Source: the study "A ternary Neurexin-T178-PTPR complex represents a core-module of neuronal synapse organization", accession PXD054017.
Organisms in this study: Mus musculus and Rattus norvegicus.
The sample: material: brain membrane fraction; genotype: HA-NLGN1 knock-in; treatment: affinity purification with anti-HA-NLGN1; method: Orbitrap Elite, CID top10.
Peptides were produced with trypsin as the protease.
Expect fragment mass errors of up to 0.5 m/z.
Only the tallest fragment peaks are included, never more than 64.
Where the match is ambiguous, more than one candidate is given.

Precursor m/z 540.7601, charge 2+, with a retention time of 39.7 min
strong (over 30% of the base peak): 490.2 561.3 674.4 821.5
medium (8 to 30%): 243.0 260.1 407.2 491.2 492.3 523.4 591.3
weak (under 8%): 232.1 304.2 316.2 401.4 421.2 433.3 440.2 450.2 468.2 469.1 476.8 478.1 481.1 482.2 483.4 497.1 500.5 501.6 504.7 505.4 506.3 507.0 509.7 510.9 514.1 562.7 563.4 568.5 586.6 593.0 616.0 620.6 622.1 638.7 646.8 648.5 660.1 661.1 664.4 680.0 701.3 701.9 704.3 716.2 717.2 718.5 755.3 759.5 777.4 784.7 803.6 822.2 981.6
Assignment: VC(cam)FLAGEER
ID confidence: near certain, 99%
Other possibilities: -
Modifications: carbamidomethylation on C2 | Theoretical neutral mass: 1079.5070 Da | Error: -1.2 ppm | Matched intensity: 68% | Cleavages seen: 7 of 8 | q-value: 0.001 | Residues whose order the peaks leave open: E8-R9
What each peak is:
ion	m/z
a2	232.1
b2-17	243.0
b2	260.1
y2	304.2
b3	407.2
y3	433.3
y4	490.2
y4 13C	491.2
y5	561.3
a5	563.4
b5	591.3
b6	648.5
y6	674.4
b7	777.4
y7	821.5
y8	981.6